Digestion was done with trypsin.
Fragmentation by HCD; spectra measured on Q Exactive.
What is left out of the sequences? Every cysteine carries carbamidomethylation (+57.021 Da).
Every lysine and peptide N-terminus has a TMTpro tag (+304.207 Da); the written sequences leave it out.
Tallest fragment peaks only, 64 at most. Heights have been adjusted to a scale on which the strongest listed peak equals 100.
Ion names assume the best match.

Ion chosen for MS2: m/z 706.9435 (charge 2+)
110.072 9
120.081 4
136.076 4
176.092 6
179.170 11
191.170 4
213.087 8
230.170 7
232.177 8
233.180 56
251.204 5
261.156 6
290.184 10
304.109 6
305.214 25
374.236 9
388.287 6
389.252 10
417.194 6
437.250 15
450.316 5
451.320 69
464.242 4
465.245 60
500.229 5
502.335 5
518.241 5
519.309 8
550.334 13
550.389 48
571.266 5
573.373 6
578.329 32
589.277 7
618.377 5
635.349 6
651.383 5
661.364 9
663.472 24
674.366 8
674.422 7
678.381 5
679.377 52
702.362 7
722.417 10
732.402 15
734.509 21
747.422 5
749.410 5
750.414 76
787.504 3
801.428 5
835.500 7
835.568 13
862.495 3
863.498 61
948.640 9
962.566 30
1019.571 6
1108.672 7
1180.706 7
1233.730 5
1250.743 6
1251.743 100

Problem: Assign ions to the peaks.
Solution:
750.414	b4+
451.320	y1+
863.498	b5+
465.245	b1+
679.377	b3+
550.389	y2+
578.329	b2+
962.566	b6+
305.214	intact tag
663.472	y3+
734.509	y4+
437.250	a1+
732.402	b4-H2O+
550.334	a2+
722.417	a4+
661.364	b3-H2O+
948.640	y6+
835.500	a5+
651.383	a3+

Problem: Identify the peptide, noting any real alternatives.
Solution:
1. CLTAIVK: 99%

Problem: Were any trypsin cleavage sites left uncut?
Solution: No, none.

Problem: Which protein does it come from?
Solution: Annexin A1 (ANXA1, P04083), residues 263 to 269.